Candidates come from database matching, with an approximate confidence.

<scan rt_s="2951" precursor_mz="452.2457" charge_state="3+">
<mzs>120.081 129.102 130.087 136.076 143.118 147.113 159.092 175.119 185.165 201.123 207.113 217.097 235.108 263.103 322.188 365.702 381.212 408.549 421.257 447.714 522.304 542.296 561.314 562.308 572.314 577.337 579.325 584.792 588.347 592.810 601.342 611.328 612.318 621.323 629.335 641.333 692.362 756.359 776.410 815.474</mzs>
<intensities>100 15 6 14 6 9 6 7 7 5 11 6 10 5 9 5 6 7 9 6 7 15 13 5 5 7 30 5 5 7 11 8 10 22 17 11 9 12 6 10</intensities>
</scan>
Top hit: IGTGSFGTVFRGR
Confidence: fairly high
Formula: C60H95N19O17 | Calculated monoisotopic mass: 1353.7153 Da | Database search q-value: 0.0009 | From protein: Serine/threonine-protein kinase A-Raf (Araf, P04627) | Position in protein: 314-326 | Neutral mass: 1353.715 Da | Order not fixed by the main ion series: G4-R11
Peak annotations: y1 = 175.119, y10²⁺ = 542.296, y11²⁺ = 592.810, y12²⁺ = 621.323, b11²⁺ = 562.308, y12-H2O²⁺ = 612.318, a2 = 143.118, imm F = 120.081

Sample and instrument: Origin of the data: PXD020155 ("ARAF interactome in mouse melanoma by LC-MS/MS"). The origin of the sample is Mus musculus. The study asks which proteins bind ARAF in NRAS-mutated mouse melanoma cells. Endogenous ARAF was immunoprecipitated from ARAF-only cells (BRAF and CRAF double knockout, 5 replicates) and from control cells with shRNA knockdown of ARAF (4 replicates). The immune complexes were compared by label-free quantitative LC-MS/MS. The sample: strain: NRAS-mutated mouse melanoma cells; material: cultured melanoma cells; medium: HAM F-12 with 10% fetal bovine serum; extract: anti-ARAF immunoprecipitation, on-bead tryptic digest. Proteins were subjected to digestion with trypsin. The peptide ions were fragmented by HCD; the mass spectrometer was Q Exactive HF-X.